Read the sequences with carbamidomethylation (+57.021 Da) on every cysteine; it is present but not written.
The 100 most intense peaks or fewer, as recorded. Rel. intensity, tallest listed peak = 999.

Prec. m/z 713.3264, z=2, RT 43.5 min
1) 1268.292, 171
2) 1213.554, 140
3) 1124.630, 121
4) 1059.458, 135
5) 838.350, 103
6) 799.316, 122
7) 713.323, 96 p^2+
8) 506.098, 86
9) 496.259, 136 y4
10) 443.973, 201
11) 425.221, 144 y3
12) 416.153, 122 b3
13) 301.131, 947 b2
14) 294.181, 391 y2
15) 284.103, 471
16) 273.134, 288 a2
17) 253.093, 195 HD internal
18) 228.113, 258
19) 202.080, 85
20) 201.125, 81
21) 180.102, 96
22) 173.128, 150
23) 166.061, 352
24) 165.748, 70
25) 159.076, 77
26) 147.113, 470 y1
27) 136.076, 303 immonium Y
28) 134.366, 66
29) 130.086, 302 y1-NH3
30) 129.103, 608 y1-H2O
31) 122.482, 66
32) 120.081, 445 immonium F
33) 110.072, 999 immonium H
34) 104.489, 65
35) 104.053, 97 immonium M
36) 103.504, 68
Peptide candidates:
  YHDANDTIAMFK - secure
PTMs: none; Molecular formula: C63H92N16O20S; Theoretical neutral mass: 1424.6395 Da; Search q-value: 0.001; Protein: Cell division protein DedD (FUT82_00650, A0A0B7GUI1); Neutral mass: 1424.638 Da; Order not shown by the fragments: Y1-H2, A4-I8

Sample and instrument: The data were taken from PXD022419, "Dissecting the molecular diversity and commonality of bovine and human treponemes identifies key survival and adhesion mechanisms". The sample was digested using trypsin. The data come from Q Exactive.